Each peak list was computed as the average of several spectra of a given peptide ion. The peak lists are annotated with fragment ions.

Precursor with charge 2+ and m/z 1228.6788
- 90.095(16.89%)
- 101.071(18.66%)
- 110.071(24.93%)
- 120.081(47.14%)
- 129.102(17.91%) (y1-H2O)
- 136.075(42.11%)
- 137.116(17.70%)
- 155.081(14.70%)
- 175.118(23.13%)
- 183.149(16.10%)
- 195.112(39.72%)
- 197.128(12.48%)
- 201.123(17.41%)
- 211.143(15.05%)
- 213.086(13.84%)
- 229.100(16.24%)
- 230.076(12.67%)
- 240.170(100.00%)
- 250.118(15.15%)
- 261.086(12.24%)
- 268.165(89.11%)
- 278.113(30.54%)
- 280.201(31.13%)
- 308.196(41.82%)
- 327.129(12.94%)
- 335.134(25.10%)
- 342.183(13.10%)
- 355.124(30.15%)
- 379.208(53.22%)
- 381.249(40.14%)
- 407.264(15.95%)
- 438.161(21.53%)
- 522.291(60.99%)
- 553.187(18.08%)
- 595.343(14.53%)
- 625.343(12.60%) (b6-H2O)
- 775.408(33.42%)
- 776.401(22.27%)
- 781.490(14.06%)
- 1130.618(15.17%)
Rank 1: MALIVDPM[+57.0215]LATGGSVIATID[+57.0215]LLK
Assignment confidence: low
Alternative assignments: PGTYAASLPLRPVMVFIPDQKR (very low); MALIVD[+57.0215]PM[+57.0215]LATGGSVIATIDLLK (very low)

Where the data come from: The sample was prepared from Escherichia coli. Which fragmentation method? HCD.